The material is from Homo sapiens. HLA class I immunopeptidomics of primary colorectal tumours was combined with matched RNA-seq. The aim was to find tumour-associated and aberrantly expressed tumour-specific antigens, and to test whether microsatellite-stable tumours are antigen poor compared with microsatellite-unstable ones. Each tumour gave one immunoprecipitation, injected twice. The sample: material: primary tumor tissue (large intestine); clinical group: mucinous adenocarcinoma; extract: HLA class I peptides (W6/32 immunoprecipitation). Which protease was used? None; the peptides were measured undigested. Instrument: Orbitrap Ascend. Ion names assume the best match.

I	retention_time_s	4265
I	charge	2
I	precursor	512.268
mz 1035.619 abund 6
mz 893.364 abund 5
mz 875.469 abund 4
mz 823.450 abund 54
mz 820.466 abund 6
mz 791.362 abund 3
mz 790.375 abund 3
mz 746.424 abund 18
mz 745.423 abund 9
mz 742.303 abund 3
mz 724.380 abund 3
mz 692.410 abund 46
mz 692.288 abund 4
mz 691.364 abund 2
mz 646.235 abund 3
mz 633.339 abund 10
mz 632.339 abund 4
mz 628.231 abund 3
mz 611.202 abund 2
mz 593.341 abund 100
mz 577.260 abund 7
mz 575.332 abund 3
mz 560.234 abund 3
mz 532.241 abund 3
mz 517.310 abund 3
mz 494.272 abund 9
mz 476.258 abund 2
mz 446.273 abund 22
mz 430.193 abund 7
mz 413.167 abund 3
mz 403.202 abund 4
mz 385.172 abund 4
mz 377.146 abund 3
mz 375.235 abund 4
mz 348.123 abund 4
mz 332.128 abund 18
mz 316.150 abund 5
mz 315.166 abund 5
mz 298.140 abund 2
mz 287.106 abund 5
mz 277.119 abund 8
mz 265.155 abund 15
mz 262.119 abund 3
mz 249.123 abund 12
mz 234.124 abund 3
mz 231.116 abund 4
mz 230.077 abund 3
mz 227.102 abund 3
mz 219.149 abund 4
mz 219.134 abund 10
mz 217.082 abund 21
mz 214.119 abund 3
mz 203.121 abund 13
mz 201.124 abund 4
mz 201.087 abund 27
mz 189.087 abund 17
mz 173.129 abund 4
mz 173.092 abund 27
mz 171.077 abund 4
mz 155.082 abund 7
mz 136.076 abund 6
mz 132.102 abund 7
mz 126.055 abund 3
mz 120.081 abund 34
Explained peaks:
* 375.235 = y3 +TRV
* 446.273 = y4 +A
* 593.341 = y5 +F
* 692.410 = y6 +V
* 823.450 = y7 +M
* 201.087 = b2 +AE
* 332.128 = b3 +M
* 575.332 = y5-H2O
* 173.092 = a2
* 203.121 = internal MV-CO
* 231.116 = internal MV
* 476.258 = internal FATR
* 120.081 = imm F
Rank 1: AEMVFATRV [95%]
Calculated mass: 1022.5219 Da; Bonds covered: 5 of 8; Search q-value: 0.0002; Species: Homo sapiens
Probable second peptide in the scan: SEVNFDNSI (2+), giving y1 132.102, b2 217.082, y2 219.134, b3 316.150, b4 430.193, b5 577.260, b6 692.288, b8 893.364